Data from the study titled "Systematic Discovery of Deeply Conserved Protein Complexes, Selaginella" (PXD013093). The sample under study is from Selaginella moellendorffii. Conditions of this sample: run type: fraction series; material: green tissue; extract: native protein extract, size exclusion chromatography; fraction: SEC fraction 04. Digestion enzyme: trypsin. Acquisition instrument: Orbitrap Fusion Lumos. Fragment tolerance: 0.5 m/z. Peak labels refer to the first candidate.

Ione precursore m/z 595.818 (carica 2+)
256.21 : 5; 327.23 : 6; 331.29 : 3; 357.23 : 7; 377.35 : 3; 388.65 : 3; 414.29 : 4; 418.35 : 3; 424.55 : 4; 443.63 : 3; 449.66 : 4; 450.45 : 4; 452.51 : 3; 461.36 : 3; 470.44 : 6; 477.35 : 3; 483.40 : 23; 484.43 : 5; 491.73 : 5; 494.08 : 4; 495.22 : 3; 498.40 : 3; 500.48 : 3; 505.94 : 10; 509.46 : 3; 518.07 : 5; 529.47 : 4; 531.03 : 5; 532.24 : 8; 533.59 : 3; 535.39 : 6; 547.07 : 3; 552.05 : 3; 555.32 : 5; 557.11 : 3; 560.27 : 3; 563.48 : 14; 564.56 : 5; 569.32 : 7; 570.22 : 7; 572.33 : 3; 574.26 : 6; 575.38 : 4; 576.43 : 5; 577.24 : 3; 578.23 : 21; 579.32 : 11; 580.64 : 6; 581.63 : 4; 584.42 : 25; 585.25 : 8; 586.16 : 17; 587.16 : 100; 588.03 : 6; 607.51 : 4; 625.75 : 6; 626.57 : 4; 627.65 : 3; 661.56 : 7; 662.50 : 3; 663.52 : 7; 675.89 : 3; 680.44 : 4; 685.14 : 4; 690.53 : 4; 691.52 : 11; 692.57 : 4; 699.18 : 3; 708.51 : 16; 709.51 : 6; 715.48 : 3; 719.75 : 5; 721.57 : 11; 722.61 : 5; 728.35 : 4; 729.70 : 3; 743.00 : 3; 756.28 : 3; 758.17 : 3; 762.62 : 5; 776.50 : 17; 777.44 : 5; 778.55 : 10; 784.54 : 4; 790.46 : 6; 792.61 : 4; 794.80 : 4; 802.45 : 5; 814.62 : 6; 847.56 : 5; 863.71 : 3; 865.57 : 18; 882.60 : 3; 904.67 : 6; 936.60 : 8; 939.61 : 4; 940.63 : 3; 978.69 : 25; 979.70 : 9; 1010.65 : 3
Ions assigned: 377.35 [y3 +TEK]; 691.52 [y6 +SQV]; 978.69 [y9 +DTA]; 500.48 [b5]; 715.48 [b7 +SQ]; 814.62 [b8 +V]; 587.16 [p-H2O++]; 692.57 [y6 iso1]; 979.70 [y9 iso1]
What it could be: {"IVDTASQVTEK": "likely", "GVLEAHTPPGGR": "long shot"}
The fragments do not clearly separate these candidates.
Observed mass: 1189.621 Da